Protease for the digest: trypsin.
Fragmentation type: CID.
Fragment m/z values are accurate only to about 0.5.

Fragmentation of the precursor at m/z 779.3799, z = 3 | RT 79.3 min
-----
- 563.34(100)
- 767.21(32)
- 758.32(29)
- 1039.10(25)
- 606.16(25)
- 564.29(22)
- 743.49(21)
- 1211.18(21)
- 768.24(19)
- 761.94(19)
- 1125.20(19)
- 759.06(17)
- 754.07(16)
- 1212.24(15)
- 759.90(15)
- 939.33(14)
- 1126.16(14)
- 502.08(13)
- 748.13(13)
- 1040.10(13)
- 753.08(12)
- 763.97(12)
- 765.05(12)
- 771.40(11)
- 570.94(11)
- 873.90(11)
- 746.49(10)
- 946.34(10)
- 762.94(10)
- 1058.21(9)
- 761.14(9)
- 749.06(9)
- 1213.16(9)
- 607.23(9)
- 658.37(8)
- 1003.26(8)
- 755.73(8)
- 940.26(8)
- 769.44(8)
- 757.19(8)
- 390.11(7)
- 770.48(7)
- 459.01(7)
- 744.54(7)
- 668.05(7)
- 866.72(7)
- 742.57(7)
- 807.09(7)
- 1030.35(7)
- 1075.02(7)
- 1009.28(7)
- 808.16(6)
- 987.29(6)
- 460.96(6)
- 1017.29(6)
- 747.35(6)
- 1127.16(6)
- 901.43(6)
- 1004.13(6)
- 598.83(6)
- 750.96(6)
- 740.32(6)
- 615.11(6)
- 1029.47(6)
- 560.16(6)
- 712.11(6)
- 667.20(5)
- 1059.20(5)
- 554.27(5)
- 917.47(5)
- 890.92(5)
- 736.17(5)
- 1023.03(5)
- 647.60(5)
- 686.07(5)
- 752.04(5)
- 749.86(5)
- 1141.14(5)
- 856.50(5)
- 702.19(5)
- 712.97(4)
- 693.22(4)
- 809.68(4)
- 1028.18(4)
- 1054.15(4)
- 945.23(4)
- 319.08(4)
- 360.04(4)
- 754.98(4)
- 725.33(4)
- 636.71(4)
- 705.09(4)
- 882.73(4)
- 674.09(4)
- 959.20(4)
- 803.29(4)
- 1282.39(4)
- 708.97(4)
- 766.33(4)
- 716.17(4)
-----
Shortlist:
* [+42.0106]-M[+15.9949]LGVFNSSM[+15.9949]VAPPEELVAAGSR 99%
Modified residues: acetylation on the N-terminus, oxidation on M1 and oxidation on M9
Backbone bonds with an ion: 7 of 21
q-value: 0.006
Measured neutral mass: 2335.118 Da
Assigned peaks:
* 460.96 = y5
* 560.16 = y6
* 1028.18 = y10
* 1125.20 = y11
* 563.34 = y11 2+
* 939.33 = y18 2+
* 1017.29 = y20 2+
* 459.01 = b4
* 807.09 = b7
* 1211.18 = b11
* 606.16 = b11 2+ or b5
* 1126.16 = y11 iso1
* 1212.24 = b11 iso1